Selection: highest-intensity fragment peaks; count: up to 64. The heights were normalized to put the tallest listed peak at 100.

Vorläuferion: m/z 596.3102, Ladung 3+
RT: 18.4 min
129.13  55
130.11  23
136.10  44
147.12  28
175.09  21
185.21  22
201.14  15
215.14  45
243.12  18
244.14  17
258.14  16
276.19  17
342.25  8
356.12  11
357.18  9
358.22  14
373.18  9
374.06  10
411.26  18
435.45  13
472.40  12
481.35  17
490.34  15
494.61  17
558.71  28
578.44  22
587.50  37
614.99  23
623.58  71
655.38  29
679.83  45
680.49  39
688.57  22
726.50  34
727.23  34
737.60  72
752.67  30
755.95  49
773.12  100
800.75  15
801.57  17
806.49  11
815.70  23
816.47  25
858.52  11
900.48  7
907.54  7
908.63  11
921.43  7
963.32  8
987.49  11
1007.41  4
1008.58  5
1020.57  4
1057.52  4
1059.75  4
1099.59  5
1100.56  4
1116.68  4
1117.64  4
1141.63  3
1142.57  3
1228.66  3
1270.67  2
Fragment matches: 147.12 y1 +K; 276.19 y2 +E; 858.52 y7; 987.49 y8 +E; 494.61 y8(2+); 1116.68 y9 +E; 558.71 y9(2+); 623.58 y10(2+) +E; 679.83 y11(2+) +L; 737.60 y12(2+) +D; 773.12 y13(2+) +A; 243.12 b2 +EL; 1270.67 b11; 129.13 y1-H2O; 258.14 y2-H2O; 726.50 y6-H2O; 1099.59 y9-NH3; 1228.66 y10-NH3; 411.26 b4-H2O; 215.14 a2; 373.18 y9(3+) or y6(2+); 1100.56 y9-NH3 iso1
First choice: ELADLEEENRALKEK (high)
Modifications: none; Molecular formula: C75H127N21O29; Monoisotopic mass: 1785.9109 Da; Precursor mass error: -1.2 ppm; Bonds covered: 10 of 14; Protein: Cytospin-B (Specc1, Q5SXY1); Position in protein: 238-252

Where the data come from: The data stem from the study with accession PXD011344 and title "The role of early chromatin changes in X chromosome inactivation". Sample from Mus musculus. Experimental condition: strain: TX1072 female embryonic stem cell line or derived clone; material: embryonic stem cell nuclear extract; extract: anti-FLAG immunoprecipitation, on-bead digest. Proteins were proteolysed with trypsin. The instrument was Orbitrap Fusion, and the fragmentation method was HCD. The fragment scans are low resolution (about ±0.5 m/z).